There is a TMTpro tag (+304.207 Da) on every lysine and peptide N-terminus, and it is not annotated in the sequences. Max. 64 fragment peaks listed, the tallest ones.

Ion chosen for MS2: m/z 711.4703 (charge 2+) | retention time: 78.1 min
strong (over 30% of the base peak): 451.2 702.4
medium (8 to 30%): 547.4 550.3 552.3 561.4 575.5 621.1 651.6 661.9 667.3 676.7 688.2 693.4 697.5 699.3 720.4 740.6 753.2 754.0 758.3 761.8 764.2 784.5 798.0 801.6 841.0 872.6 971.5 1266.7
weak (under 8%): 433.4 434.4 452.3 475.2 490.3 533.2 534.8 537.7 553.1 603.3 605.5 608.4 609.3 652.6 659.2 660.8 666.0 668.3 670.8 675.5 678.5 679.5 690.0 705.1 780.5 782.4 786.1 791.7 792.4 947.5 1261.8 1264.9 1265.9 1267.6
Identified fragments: y1 at 451.2, y1 isotope at 452.3, b2 at 475.2, y2 at 550.3, y4 at 720.4, b5-NH3 at 784.5, b6 at 872.6, y6 at 947.5, b7 at 971.5
Best candidate: GLQVVAVK
P(correct): 99%
Runners-up: none found
Elemental formula: C53[13C]14H118N12[15N]4O16
Share of listed intensity explained: 14%
Backbone bonds with an ion: 4 of 7
From protein: 60 kDa heat shock protein, mitochondrial (Hspd1, P63038)
Observed mass: 1420.926 Da
Order not shown by the fragments: G1-L2, Q3-V4, V5-A6

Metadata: Organism(s): Mus musculus. Sample conditions: strain: E14 embryonic stem cells, DPY30-mAID; material: cells; extract: immunoprecipitate; mixed conditions: vehicle (DMSO) 0 h and auxin 8 h; anti-RNA polymerase II and IgG control pull-downs. Protein cleavage by trypsin. Mass spectrometer: Orbitrap Fusion Lumos. Fragmentation method: CID. Fragment masses are of low resolution, good to about 0.5 m/z.